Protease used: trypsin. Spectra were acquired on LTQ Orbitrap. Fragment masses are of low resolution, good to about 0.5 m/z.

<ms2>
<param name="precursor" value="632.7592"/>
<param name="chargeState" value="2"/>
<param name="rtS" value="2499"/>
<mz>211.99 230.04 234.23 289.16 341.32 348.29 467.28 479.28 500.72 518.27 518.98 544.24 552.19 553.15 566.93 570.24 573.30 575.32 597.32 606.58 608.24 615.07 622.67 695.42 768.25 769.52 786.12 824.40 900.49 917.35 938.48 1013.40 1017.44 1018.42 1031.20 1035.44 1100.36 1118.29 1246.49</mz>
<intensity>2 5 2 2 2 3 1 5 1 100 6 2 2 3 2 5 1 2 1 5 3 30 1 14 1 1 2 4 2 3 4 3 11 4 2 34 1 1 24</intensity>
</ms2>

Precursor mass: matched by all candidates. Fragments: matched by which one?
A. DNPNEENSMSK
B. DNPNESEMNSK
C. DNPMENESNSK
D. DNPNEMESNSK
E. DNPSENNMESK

DNPNESEMNSK, option B.

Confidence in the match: confident, 99%
What each peak is:
b2-H2O+	211.99
b2+	230.04
y2+	234.23
y3+	348.29
y4+	479.28
y9++	518.27
b5-H2O+	552.19
b5-NH3+	553.15
b5+	570.24
y10++	575.32
y5+	608.24
y6+	695.42
b7-H2O+	768.25
b7+	786.12
y7+	824.40
b8-NH3+	900.49
b8+	917.35
y8+	938.48
b9-H2O+	1013.40
y9-H2O+	1017.44
b9+	1031.20
y9+	1035.44